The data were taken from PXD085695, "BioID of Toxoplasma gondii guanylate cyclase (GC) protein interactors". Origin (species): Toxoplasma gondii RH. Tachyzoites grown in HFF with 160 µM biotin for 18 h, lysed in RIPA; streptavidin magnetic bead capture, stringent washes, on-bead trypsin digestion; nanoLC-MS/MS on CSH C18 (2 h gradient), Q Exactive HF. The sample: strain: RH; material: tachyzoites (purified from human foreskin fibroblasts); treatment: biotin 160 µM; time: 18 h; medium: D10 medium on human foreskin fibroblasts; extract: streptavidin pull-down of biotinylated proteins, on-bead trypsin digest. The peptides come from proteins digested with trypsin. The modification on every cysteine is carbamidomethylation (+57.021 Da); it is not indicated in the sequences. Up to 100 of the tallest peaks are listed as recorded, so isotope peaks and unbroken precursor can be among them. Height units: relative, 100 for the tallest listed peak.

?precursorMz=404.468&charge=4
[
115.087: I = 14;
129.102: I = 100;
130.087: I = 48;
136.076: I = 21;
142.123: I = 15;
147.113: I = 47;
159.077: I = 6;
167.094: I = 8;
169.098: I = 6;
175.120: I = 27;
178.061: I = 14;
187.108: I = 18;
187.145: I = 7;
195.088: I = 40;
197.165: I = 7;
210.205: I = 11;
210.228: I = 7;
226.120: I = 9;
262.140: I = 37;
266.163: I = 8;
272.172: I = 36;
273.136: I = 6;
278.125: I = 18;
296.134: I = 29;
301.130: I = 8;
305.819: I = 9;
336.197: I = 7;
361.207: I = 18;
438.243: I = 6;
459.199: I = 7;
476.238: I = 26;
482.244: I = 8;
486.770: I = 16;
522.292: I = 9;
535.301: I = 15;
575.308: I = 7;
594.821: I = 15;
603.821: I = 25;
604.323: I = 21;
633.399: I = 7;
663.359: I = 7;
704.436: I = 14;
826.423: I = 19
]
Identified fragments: 147.113 = y1+; 438.243 = y4+; 535.301 = y5+; 486.770 = y9++; 522.292 = y10++; 603.821 = y11++; 129.102 = y1-H2O+; 130.087 = y1-NH3+; 266.163 = y2-H2O+; 594.821 = y11-H2O++; 663.359 = y12-H2O++; 187.145 = a2+; 278.125 = int(TGH-H2O); 296.134 = int(TGH); 459.199 = int(TGHY); 136.076 = Y immonium; 604.323 = y11++ isotope
Putative peptide: LTGHYAPRPSPGPHK (strong)
Matched intensity: 51% | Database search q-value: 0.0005 | Protein's organism: Toxoplasma gondii | Observed mass: 1613.843 Da